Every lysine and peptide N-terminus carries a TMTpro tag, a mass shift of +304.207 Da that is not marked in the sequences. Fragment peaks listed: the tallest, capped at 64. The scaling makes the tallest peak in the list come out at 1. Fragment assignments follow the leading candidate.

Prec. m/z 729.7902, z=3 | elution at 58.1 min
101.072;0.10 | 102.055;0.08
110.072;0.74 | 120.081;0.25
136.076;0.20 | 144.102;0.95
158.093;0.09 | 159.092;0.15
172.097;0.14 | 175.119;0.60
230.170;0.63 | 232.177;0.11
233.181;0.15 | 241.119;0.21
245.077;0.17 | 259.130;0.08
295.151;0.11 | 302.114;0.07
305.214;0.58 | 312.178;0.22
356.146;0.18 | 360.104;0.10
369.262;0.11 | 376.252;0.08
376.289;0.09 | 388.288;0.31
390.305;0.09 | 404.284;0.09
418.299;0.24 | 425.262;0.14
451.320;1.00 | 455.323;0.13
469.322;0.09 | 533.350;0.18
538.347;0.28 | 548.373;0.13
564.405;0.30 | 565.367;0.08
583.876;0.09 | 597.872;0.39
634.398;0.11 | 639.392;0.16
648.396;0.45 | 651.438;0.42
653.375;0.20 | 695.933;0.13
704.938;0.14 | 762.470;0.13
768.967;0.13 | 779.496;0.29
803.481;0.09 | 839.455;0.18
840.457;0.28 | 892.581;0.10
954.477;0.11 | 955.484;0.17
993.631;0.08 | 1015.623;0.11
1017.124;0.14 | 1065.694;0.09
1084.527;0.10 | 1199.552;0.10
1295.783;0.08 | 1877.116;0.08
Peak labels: 451.320: y(1), 564.405: y(2), 651.438: y(3), 779.496: y(4), 892.581: y(5), 993.631: y(6), 369.262: b(1)++, 469.322: b(3)++, 1065.694: b(4), 533.350: b(4)++, 597.872: b(5)++, 1295.783: b(6), 648.396: b(6)++, 704.938: b(7)++, 768.967: b(8)++, 762.470: y(4)-NH3, 639.392: b(6)-H2O++, 695.933: b(7)-H2O++, 803.481: b(9)-H2O++, 101.072: imm(Q), 102.055: imm(E), 305.214: whole tag
Proposed sequence: KSLQETIQSLK
Reliability: almost certain
Also possible: nothing close
Molecular formula: C79[13C]21H174N18[15N]6O28
Monoisotopic mass: 2186.3456 Da
Mass error: +1.4 ppm
Bond coverage: 9 of 10
Residues the ladder does not order: S2-L3

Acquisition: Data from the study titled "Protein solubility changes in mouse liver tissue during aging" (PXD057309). The sample analysed here came from Mus musculus. For digestion, trypsin was used. The fragmentation method was HCD, and the measurements were made on Orbitrap Exploris 480.